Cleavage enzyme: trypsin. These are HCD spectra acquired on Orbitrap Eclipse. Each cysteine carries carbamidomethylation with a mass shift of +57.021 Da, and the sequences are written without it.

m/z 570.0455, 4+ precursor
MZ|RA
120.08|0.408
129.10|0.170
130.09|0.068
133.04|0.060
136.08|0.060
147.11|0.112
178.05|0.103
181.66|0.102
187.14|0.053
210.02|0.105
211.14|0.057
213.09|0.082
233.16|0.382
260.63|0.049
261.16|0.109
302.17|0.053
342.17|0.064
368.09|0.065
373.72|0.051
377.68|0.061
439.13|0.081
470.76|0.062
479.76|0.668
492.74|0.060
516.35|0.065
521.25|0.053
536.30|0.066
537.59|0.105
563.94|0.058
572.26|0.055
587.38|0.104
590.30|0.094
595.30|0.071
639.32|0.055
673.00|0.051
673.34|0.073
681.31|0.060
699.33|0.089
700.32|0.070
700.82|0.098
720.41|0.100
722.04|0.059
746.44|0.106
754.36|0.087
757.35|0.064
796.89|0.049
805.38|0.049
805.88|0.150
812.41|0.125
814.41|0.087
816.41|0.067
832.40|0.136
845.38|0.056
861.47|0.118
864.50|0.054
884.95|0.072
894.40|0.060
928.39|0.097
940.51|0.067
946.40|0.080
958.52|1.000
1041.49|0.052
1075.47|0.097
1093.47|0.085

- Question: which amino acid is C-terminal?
  That is lysine (K).

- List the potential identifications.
  LFTFHADICTLPDTEKQIK
Match confidence: 0.99

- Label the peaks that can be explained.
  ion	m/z
y8	958.52
y8(2+)	479.76
Imm-F	120.08
a2	233.16
y1-H2O	129.10
b7	832.40
y7	861.47
y1	147.11
b2	261.16
y6	746.44
y15(3+)	590.30
int(PDTEKQ)	699.33
int(PD)	213.09
y17(3+)+i	673.34
y15(2+)	884.95
y1-NH3	130.09
y14(2+)	816.41
y8-H2O	940.51
y9(2+)	536.30
y4	516.35
b13-H2O(2+)	757.35
y8-H2O(2+)	470.76
Imm-C(cam)	133.04
y18(3+)	722.04
int(LP)	211.14
y16(3+)	639.32
y6(2+)	373.72
y17(3+)	673.00

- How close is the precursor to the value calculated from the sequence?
  Computed m/z 570.0451, giving +0.8 ppm error.

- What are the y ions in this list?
  y1, y4, y6, y7, y8, y9, y14, y15, y16, y17 and y18.